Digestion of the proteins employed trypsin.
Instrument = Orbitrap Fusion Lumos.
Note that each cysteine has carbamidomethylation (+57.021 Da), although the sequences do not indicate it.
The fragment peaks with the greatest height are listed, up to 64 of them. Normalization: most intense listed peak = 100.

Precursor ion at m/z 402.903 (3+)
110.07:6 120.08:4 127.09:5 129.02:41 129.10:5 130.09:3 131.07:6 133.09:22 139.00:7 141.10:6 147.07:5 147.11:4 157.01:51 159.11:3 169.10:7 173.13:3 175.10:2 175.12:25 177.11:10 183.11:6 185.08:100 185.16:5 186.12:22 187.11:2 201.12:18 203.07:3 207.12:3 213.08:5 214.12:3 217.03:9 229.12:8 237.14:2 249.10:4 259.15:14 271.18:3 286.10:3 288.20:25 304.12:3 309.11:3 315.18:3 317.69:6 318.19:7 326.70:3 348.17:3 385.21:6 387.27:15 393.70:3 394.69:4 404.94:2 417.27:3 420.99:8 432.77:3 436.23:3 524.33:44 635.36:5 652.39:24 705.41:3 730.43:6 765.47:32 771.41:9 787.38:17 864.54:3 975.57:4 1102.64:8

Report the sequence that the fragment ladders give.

From precursor m/z 402.903 and charge 3+, the neutral mass comes to 1205.687 Da.

y series, read from the C-terminus, starting from water plus a proton (19.018):
y1 175.12: +156.10 = R
y2 288.20: +113.08 = L/I
y3 387.27: +99.07 = V
y4 524.33: +137.06 = H
y5 652.39: +128.06 = Q
y6 765.47: +113.08 = L/I
y7 864.54: +99.07 = V
What is left from the last y ion to MH+: 342.15 = a gap that this step does not resolve

Partial sequence: (342.15 Da)VLQHVLR. Each L may be isoleucine.

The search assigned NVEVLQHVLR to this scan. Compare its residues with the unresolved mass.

342.15 = NVE (calculated 342.154)
The whole peptide comes to 1205.688 Da, against 1205.687 measured.

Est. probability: 0.99
Matched peaks:
- imm(H), 110.07
- y_1, 175.12
- a_2, 186.12
- b_2, 214.12
- y_2-NH3, 271.18
- y_2, 288.20
- y_5-NH3²⁺, 318.19
- y_5²⁺, 326.70
- y_3, 387.27
- y_7²⁺, 432.77
- y_4, 524.33
- y_5-NH3, 635.36
- y_5, 652.39
- y_6, 765.47
- y_7, 864.54
- y_8-H2O, 975.57